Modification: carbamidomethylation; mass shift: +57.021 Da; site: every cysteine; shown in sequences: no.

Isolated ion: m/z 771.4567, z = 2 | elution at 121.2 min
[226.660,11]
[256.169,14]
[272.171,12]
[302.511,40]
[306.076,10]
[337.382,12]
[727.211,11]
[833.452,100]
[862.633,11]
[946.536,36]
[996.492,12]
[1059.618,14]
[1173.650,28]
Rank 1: AAILNLLPITSYPR [fairly confident, 90%]
Modifications: none; Chemical formula: C72H120N18O19; Precursor mass error: +0.7 ppm; Matched intensity: 65%; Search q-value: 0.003; Organism: Homo sapiens; Neutral mass: 1540.899 Da; Order not fixed by the main ion series: A1-I3, P8-Y12, P13-R14
Matched peaks:
833.452  y7
946.536  y8
1173.650  y10
256.169  b3
1059.618  y9
272.171  y2

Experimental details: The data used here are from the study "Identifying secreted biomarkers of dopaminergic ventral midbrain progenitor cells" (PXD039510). Taxon: Homo sapiens. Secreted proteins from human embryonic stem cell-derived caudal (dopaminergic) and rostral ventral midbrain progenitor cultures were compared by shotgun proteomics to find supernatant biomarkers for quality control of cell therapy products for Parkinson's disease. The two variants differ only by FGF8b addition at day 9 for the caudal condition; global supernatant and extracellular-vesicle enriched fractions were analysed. The sample: method: label-free LC-MS/MS, Q Exactive HF-X. The protein sample was treated with trypsin for digestion. The data were collected using HCD fragmentation.